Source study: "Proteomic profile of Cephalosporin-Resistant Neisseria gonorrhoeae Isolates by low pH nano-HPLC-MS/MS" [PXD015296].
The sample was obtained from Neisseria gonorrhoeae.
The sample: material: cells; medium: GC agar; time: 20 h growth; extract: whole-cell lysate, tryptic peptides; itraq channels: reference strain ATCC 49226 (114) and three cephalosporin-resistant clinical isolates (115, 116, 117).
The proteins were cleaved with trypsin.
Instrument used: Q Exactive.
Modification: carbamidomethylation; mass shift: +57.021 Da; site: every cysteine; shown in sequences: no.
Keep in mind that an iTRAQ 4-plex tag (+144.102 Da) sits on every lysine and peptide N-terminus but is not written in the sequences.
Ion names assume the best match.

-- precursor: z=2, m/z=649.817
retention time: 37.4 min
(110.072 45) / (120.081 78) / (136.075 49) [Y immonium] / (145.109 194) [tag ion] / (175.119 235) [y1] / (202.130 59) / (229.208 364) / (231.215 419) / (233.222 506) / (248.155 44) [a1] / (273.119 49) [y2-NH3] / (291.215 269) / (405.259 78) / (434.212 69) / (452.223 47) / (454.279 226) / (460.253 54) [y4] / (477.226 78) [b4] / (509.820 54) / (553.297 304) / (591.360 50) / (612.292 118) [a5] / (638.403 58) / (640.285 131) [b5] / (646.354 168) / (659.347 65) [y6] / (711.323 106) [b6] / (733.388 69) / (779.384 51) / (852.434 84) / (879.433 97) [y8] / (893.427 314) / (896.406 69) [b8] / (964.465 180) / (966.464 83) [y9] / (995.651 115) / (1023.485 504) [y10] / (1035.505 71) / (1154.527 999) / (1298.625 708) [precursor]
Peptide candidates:
#1 MGSGYAQGIDR: 99%
Modified residues: only the fixed ones
Theoretical neutral mass: 1297.6207 Da
Intensity explained: 36%
Cleavages seen: 9 of 10
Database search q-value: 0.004
Measured neutral mass: 1297.619 Da
Cleavage: one end was not made by the enzyme